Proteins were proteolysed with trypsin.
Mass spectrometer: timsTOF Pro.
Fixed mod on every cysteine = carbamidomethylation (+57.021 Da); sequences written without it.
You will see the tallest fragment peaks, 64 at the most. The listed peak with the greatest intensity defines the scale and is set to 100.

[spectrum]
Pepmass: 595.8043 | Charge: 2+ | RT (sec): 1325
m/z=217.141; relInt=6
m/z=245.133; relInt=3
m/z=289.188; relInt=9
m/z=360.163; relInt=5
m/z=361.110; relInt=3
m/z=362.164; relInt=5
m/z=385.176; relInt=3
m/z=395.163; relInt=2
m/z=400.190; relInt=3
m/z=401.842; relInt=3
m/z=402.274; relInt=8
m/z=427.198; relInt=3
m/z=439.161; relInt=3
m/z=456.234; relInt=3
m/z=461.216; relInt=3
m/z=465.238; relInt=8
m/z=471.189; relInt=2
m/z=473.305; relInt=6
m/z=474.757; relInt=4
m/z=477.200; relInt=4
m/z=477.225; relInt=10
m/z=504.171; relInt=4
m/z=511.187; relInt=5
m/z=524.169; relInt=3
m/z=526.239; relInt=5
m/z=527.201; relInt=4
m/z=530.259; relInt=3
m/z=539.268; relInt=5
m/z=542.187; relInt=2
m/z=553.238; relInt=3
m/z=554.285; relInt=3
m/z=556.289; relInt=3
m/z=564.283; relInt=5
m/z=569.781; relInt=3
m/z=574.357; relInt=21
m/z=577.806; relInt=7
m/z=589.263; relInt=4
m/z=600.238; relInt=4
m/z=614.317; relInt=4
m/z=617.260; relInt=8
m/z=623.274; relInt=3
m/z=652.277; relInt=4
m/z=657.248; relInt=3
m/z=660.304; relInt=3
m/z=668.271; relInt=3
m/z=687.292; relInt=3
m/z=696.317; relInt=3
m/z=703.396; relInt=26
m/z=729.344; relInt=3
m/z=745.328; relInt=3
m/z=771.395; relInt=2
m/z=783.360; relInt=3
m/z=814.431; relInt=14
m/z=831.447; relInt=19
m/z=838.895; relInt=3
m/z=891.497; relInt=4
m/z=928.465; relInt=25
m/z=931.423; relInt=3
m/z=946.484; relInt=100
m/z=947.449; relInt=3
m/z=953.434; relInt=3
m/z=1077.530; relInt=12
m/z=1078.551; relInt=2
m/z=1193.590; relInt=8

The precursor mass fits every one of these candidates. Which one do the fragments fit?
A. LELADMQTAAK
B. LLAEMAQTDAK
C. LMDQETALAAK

C = LMDQETALAAK.

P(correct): 99%
Annotated peaks: 217.141 a2, 245.133 b2, 289.188 y3, 360.163 b3, 402.274 y4, 465.238 y9-NH3++, 471.189 b4-NH3, 473.305 y5, 530.259 y10-H2O++, 539.268 y10++, 574.357 y6, 589.263 a5, 600.238 b5-NH3, 617.260 b5, 703.396 y7, 814.431 y8-NH3, 831.447 y8, 928.465 y9-H2O, 946.484 y9, 1077.530 y10